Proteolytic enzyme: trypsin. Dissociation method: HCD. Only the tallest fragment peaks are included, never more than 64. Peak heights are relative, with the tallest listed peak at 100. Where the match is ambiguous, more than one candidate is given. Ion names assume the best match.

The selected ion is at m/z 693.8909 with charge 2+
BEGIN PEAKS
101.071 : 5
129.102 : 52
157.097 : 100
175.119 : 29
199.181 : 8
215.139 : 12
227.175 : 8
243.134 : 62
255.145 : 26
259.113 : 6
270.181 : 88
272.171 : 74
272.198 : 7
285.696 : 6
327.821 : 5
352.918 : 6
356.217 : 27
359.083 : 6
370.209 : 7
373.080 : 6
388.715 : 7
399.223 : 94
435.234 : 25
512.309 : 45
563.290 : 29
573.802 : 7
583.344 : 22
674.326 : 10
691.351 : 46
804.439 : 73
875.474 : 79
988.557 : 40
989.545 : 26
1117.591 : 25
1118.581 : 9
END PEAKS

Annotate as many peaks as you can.
101.071: Imm-Q | 129.102: a1 | 157.097: b1 | 175.119: y1 | 215.139: int LE-CO | 243.134: int LE | 255.145: y2-NH3 | 270.181: b2 | 272.171: y2 | 356.217: int LEL | 370.209: int LQQ | 399.223: b3 | 435.234: y3 | 512.309: b4 | 563.290: y4 | 583.344: b5 | 674.326: y5-NH3 | 691.351: y5 | 804.439: y6 | 875.474: y7 | 988.557: y8 | 1117.591: y9

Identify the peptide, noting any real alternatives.
[+43.0058]-LLELALQQYPR
Posterior probability: 0.99

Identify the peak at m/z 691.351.
Identity of m/z 691.351: y5 - the last 5 residues (QQYPR), charge 1+.